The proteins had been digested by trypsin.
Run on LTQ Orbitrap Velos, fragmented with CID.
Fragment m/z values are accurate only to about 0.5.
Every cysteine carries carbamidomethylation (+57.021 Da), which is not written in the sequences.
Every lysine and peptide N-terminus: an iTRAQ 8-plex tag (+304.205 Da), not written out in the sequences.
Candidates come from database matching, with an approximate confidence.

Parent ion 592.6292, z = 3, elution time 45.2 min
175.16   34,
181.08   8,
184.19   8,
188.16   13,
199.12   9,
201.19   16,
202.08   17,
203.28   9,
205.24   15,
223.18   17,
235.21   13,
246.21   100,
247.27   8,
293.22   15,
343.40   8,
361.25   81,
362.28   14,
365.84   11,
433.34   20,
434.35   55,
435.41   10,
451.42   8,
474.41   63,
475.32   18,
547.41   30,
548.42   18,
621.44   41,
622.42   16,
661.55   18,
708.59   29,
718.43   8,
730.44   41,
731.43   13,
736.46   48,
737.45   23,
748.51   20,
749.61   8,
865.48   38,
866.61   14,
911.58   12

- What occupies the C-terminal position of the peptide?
  Arginine, R.

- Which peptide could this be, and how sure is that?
  ELNSYEDFLDAR
How sure: firm, 99%
Other possibilities: n/a

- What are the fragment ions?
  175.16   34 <y1>,
181.08   8 <none>,
184.19   8 <none>,
188.16   13 <none>,
199.12   9 <none>,
201.19   16 <none>,
202.08   17 <none>,
203.28   9 <none>,
205.24   15 <none>,
223.18   17 <none>,
235.21   13 <none>,
246.21   100 <y2>,
247.27   8 <none>,
293.22   15 <none>,
343.40   8 <y3-H2O>,
361.25   81 <y3>,
362.28   14 <y3 13C>,
365.84   11 <none>,
433.34   20 <y7++>,
434.35   55 <b1>,
435.41   10 <b1 13C>,
451.42   8 <none>,
474.41   63 <y4>,
475.32   18 <y4 13C>,
547.41   30 <b2>,
548.42   18 <none>,
621.44   41 <y5>,
622.42   16 <y5 13C>,
661.55   18 <b3>,
708.59   29 <b9++>,
718.43   8 <y6-H2O>,
730.44   41 <b4-H2O>,
731.43   13 <none>,
736.46   48 <y6>,
737.45   23 <y6 13C>,
748.51   20 <b4>,
749.61   8 <b4 13C>,
865.48   38 <y7>,
866.61   14 <y7 13C>,
911.58   12 <b5>

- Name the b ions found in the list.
  b1, b2, b3, b4, b5 and b9.